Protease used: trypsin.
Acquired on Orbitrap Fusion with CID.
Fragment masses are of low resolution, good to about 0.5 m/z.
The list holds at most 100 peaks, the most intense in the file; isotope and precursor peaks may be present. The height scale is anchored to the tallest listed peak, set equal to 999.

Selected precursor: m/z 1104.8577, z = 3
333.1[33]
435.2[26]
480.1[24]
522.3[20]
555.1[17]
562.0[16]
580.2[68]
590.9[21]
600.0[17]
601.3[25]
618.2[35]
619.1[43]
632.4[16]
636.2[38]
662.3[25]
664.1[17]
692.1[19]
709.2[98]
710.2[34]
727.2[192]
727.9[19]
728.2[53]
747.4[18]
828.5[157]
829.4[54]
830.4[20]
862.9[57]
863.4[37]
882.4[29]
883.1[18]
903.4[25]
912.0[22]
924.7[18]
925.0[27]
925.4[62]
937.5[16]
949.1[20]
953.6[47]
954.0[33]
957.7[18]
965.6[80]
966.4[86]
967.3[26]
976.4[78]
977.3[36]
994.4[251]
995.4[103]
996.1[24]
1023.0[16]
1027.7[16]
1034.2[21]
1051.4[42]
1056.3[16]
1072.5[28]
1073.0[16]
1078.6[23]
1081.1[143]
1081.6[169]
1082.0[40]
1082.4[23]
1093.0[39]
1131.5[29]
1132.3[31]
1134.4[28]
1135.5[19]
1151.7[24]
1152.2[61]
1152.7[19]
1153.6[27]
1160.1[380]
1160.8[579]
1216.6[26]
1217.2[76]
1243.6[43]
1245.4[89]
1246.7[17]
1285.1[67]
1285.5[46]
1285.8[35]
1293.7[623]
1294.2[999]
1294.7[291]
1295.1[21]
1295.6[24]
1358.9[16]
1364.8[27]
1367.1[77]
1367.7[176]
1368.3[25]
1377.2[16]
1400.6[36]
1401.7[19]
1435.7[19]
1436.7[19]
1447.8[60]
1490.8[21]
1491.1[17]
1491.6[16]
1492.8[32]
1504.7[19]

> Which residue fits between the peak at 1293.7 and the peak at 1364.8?
Measured gap 71.1 versus residue mass 71.0: a match to alanine (A).

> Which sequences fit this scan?
1. C[+57.0215]GDSC[+57.0215]FPGIGTPSAAASGAIAANTLHPVSEQIR (confidence 0.99)

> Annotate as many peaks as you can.
* 333.1 = b3
* 580.2 = b5
* 709.2 = b6-H2O
* 710.2 = b6-H2O isotope
* 727.2 = b6
* 828.5 = y7
* 829.4 = y7 isotope
* 953.6 = y19^2
* 965.6 = y8
* 976.4 = b9-H2O
* 977.3 = b9-H2O isotope
* 994.4 = b9
* 995.4 = b9 isotope
* 1051.4 = b10
* 1078.6 = y9
* 1081.1 = y22^2
* 1160.1 = y24^2
* 1216.6 = y25^2
* 1245.4 = y26^2
* 1293.7 = y11
* 1364.8 = y12
* 1367.1 = y28^2
* 1490.8 = y30^2

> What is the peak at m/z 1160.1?
The annotation at m/z 1160.1 is y24^2, which stands for the last 24 residues (GTPSAAASGAIAANTLHPVSEQIR), charge 2+.

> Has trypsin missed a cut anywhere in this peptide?
Missed sites: 0.

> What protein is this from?
Prolycopene isomerase (crtISO, A0A2D2AH26), residues 600 to 632.